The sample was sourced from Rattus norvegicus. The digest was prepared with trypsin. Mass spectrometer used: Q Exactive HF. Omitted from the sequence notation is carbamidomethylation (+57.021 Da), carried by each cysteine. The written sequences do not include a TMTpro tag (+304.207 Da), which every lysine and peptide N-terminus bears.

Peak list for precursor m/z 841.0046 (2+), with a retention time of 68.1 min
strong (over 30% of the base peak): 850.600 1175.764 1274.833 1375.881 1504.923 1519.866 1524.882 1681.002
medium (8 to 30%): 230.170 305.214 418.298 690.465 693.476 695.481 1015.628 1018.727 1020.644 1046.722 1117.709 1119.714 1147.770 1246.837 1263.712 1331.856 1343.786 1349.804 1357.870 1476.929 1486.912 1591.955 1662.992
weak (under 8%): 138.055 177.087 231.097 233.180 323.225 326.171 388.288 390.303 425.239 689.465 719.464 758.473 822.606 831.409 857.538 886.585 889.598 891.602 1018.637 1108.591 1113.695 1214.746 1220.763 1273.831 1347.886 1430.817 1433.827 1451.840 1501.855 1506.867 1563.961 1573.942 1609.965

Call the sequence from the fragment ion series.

For the precursor at m/z 841.0046 in charge state 2+, the neutral mass is 1679.995 Da.

y series | from C-terminus | start H2O + H+ (19.018):
y2 177.087: +158.069 = a mass that would fit A + S, or G + T
y(n) 831.409: +654.322 = residues not identified by this step
y(n) 1263.712: +432.303 = K(+304.21)
From the last y ion up to MH+: 417.29 = L/I with the terminal +304.21

From the N-terminus, the b series, with one proton (1.007) as its origin:
b1 418.298: +417.291 = L/I with the terminal +304.21
b2 850.600: +432.302 = K(+304.21)
b4 1046.722: +196.122 = a mass that would fit P + V
b5 1175.764: +129.042 = E
b6 1274.833: +99.069 = V
b7 1375.881: +101.048 = T
b8 1504.923: +129.042 = E
b9 1591.955: +87.032 = S
(MH+ - H2O) less the final b ion: 71.04 = A

Reading, N- to C-terminus: LK[196.122]EVTESA (unresolved stretches are given as masses). L stands for leucine or isoleucine, which have the same mass.

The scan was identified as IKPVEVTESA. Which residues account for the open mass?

- PV: calculated 196.121, observed 196.122
The whole peptide comes to 1679.995 Da, against 1679.995 measured.

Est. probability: 0.99
Peak annotations:
177.087,y2+
231.097,internal TE
305.214,whole tag
326.171,internal PVE
390.303,a1+
418.298,b1+
425.239,internal PVEV
758.473,internal KPVE
822.606,a2+
831.409,y8+
850.600,b2+
1018.727,a4+
1046.722,b4+
1147.770,a5+
1175.764,b5+
1246.837,a6+
1263.712,y9+
1274.833,b6+
1347.886,a7+
1357.870,b7-H2O+
1375.881,b7+
1476.929,a8+
1486.912,b8-H2O+
1504.923,b8+
1563.961,a9+
1573.942,b9-H2O+
1591.955,b9+
1681.002,p+